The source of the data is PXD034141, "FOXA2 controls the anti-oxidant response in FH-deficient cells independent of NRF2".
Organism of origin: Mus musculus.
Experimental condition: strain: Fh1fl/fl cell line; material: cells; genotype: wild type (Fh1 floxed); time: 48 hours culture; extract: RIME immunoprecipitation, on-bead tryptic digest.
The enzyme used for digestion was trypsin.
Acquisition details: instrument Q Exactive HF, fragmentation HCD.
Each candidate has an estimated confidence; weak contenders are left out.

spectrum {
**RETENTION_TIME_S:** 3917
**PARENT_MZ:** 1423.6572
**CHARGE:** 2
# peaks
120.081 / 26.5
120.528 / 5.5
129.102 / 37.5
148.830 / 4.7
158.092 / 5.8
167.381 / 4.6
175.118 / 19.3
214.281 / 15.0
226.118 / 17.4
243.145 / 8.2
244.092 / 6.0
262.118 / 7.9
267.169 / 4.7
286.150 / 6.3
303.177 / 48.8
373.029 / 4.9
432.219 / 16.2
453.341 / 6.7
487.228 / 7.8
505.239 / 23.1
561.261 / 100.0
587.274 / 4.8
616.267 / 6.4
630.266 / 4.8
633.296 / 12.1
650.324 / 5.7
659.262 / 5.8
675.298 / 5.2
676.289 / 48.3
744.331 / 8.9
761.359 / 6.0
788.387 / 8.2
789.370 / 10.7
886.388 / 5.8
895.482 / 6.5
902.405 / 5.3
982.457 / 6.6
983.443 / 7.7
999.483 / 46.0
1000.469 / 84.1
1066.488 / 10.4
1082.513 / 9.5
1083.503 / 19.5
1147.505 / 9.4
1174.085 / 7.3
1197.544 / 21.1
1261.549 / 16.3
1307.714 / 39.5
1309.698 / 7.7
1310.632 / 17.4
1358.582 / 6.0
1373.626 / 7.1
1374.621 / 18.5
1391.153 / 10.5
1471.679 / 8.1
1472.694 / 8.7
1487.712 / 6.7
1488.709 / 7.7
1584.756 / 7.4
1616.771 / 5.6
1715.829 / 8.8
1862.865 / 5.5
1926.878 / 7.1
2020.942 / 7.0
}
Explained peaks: y1 +R = 175.118, y2 +Q = 303.177, y3 +E = 432.219, y4 +E = 561.261, y5 +N[Deamidated] = 676.289, y6 +L = 789.370, y8 +PN = 1000.469, y9 +M[Oxidation] = 1147.505, y10 +N = 1261.549, y11 +L = 1374.621, y12 +I = 1487.712, y13 +E = 1616.771, y15 +FY = 1926.878, b2 +FN = 262.118, b4 +KD = 505.239, b5 +Q = 633.296, b6 +Q = 761.359, b9 +SAF = 1066.488, b11 +YE = 1358.582, b12 +I = 1471.679, b13 +L = 1584.756, y1-NH3 = 158.092, y2-NH3 = 286.150, y5-NH3 = 659.262, y7-NH3 = 886.388, y8-H2O = 982.457, y8-NH3 = 983.443, y9-CH4SO = 1083.503, y10-CH4SO = 1197.544, y11-CH4SO = 1310.632, y14-CH4SO = 1715.829, y17-CH4SO = 2020.942, b4-H2O = 487.228, b5-NH3 = 616.267, b6-NH3 = 744.331, b8-NH3 = 902.405, precursor-CH4SO++ = 1391.153, int NK = 243.145, int DQ = 244.092, imm F = 120.081, b12 isotope = 1472.694, y12 isotope = 1488.709
Rank 1: FNKDQQSAFYEILNM[Oxidation]PNLN[Deamidated]EEQR isolated at M+1
Match probability: 0.90
Other candidates: none
Calculated monoisotopic mass: 2844.3025 Da | Intensity explained: 72% | Source protein: Immunoglobulin G-binding protein A (spa, P38507) | Protein positions: 100-122 | Residues the ladder does not order: F1-N2, K3-D4, S7-A8, P16-N17